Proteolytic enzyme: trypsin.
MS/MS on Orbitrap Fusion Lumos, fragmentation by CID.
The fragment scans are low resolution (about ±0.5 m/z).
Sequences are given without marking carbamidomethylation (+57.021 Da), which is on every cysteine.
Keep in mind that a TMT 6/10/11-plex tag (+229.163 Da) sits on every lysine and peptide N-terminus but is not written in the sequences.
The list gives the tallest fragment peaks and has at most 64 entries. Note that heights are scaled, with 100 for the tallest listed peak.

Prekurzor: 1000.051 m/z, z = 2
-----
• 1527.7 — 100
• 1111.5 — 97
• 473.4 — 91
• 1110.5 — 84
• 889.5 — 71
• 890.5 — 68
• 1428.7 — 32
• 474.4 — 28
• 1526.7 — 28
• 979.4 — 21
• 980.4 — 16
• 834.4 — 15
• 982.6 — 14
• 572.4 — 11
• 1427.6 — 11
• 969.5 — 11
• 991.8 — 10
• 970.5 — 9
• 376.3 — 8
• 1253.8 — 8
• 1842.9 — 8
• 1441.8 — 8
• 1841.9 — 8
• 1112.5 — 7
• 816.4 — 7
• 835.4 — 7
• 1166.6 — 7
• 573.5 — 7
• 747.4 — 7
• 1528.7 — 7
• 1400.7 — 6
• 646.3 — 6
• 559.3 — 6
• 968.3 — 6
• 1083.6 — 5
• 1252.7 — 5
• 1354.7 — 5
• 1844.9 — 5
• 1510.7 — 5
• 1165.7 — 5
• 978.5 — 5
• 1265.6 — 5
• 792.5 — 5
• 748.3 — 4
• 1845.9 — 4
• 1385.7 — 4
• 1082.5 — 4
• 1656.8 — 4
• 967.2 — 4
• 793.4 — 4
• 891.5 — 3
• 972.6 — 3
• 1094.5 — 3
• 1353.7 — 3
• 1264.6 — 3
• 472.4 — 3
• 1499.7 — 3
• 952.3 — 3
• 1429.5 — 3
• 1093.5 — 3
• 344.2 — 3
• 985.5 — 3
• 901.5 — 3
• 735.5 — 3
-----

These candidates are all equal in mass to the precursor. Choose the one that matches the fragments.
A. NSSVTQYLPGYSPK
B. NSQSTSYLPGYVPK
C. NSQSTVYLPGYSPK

Selected: B, NSQSTSYLPGYVPK. Matched b and y ions by option: 4 for A, 18 for B and 9 for C.

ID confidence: 0.99
Ion assignments: 376.3 y1, 473.4 y2, 572.4 y3, 735.5 y4, 792.5 y5, 889.5 y6, 1165.7 y8, 1252.7 y9, 1353.7 y10, 344.2 b1, 559.3 b3, 646.3 b4, 747.4 b5, 834.4 b6, 1110.5 b8, 1264.6 b10, 1427.6 b11, 1526.7 b12, 985.5 y7-NH3, 816.4 b6-H2O, 979.4 b7-H2O, 1093.5 b8-NH3, 969.5 a7, 1082.5 a8, 991.8 precursor-NH3^2, 474.4 y2+i, 835.4 b6+i